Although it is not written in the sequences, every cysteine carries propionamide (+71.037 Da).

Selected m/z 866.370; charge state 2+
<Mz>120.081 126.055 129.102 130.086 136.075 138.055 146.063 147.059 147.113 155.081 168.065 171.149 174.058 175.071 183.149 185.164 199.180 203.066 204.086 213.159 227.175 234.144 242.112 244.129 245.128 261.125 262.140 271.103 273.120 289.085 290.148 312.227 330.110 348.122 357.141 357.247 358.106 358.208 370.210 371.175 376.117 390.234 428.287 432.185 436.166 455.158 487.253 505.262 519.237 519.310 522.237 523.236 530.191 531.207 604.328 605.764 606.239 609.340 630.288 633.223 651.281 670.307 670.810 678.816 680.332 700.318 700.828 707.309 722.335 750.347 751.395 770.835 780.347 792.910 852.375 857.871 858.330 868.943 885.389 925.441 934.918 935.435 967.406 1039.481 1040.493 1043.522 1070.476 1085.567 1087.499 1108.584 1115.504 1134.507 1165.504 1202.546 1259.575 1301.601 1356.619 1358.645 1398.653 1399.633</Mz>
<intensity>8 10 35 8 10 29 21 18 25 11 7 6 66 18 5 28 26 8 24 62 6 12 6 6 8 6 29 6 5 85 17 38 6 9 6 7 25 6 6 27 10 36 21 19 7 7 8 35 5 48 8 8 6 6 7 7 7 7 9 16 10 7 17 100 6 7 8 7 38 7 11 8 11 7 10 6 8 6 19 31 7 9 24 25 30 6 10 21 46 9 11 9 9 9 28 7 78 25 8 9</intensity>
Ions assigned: 147.113: y1, 262.140: y2, 390.234: y3, 505.262: y4, 604.328: y5, 751.395: y6, 925.441: y7, 1039.481: y8, 1202.546: y9, 1259.575: y10, 630.288: y10++, 1356.619: y11, 678.816: y11++, 722.335: y12++, 174.058: b1, 289.085: b2, 376.117: b3, 530.191: b5, 129.102: y1-H2O, 130.086: y1-NH3, 244.129: y2-H2O, 487.253: y4-H2O, 670.307: y11-NH3++, 770.835: y13-H2O++, 358.106: b3-H2O, 455.158: b4-H2O, 146.063: a1, 348.122: a3, 155.081: internal PG, 175.071: internal DS-CO, 203.066: internal DS, 242.112: internal SPG, 357.141: internal DSPG, 432.185: internal PGYN, 436.166: internal NCF, 120.081: imm F, 136.075: imm Y, 1040.493: y8 iso1
Candidates, best first:
1. [Acetyl]-MDSPGYNCFVDKDK - 0.99
Modified residues: acetylation on the N-terminus; Formula: C74H110N18O26S2; Calculated monoisotopic mass: 1730.7280 Da; Intensity explained: 51%; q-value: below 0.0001; Protein match: TBC1 domain family member 24 (TBC1D24, Q9ULP9); Position in protein: 1-14; Residues the ladder does not order: none

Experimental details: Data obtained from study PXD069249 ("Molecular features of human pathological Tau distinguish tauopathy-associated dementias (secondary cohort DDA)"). The material is from Homo sapiens. Sample details: material: brain tissue, Brodmann area 39; extract: sarkosyl-insoluble fraction; clinical group: Pick's disease. Digestion protease: trypsin. The mass spectrometer used was Q Exactive HF, with HCD as the fragmentation method.